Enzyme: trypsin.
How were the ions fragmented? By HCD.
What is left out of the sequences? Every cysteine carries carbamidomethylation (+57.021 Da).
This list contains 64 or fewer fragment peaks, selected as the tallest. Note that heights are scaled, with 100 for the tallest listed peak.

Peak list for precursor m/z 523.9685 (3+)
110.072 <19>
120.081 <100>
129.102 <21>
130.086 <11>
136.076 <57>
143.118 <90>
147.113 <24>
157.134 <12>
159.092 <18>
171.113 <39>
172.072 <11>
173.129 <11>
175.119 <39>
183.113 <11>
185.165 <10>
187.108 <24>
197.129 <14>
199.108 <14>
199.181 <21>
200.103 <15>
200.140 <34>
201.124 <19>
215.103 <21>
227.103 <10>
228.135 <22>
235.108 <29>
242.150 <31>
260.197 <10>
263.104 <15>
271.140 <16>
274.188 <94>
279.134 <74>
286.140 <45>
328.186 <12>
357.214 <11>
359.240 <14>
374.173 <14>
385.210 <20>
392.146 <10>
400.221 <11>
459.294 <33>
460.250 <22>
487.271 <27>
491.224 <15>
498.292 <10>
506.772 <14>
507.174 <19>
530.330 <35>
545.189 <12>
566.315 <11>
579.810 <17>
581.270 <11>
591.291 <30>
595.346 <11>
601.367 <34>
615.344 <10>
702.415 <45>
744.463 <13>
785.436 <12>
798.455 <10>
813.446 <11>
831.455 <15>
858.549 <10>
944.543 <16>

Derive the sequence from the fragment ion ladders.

For the precursor at m/z 523.9685 in charge state 3+, the neutral mass is 1568.884 Da.

y-ion series, C-terminus onward, starting at 19.018 (water plus a proton):
y1 147.113: +128.095 = K
y2 260.197: +113.084 = L/I
y? 459.294: +199.097 = possibly A + Q
y? 530.330: +71.036 = A
y? 601.367: +71.037 = A
y? 702.415: +101.048 = T
y? 831.455: +129.040 = E
y? 944.543: +113.088 = L/I
Between the last y ion and the whole peptide (MH+): 625.35 = a gap, left open

b series, read from the N-terminus, starting from a proton (1.007):
b2 171.113: +170.106 = possibly A + V, or G + L/I
b3 286.140: +115.027 = D
b4 385.210: +99.070 = V
b5 498.292: +113.082 = L/I

Across the two ladders, b 498.292 to the complement of y 944.543: 128.06 = Q

Sequence with mass gaps: [170.106]DVLQLETAA[199.097]LK. Any L could be I.

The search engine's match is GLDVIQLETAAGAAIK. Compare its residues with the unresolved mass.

Gap 170.106 -> GL (170.106)
Gap 199.097 -> GAA (199.096)
Total: 1568.877 Da calculated, 1568.884 Da from the precursor.

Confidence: very high, 99%
Matched peaks:
y1-H2O	129.102
y1-NH3	130.086
a2	143.118
y1	147.113
b2	171.113
int AAG	200.103
y2	260.197
int AAGA	271.140
b3	286.140
int LDV	328.186
a4	357.214
b4	385.210
y5	459.294
b5	498.292
y6	530.330
y7	601.367
y8	702.415
y9-H2O	813.446
y9	831.455
y10	944.543